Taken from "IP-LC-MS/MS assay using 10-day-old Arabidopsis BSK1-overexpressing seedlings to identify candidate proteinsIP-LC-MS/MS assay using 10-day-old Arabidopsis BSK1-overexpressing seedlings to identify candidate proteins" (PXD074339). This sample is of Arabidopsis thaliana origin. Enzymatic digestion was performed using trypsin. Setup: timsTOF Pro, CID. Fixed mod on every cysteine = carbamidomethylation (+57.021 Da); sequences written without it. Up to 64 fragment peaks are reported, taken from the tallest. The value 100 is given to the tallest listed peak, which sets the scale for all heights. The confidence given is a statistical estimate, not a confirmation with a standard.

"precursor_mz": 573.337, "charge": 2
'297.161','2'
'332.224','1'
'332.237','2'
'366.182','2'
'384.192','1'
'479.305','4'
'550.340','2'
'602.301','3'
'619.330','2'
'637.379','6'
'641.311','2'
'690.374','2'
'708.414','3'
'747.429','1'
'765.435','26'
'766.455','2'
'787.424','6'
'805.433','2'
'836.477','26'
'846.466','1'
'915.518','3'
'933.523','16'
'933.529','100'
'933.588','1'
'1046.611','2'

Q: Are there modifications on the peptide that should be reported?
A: No reportable modification.

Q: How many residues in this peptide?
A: Peptide length = 12 residues.

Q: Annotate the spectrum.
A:
m/z 332.237: y3
m/z 479.305: y4
m/z 550.340: y5
m/z 637.379: y6
m/z 708.414: y7
m/z 765.435: y8
m/z 836.477: y9
m/z 933.523: y10
m/z 1046.611: y11
m/z 747.429: y8-H2O
m/z 915.518: y10-H2O
m/z 297.161: internal-PAGA
m/z 384.192: internal-PAGAS

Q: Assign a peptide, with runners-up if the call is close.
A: VIPAGASAFGKK
P(correct): 99%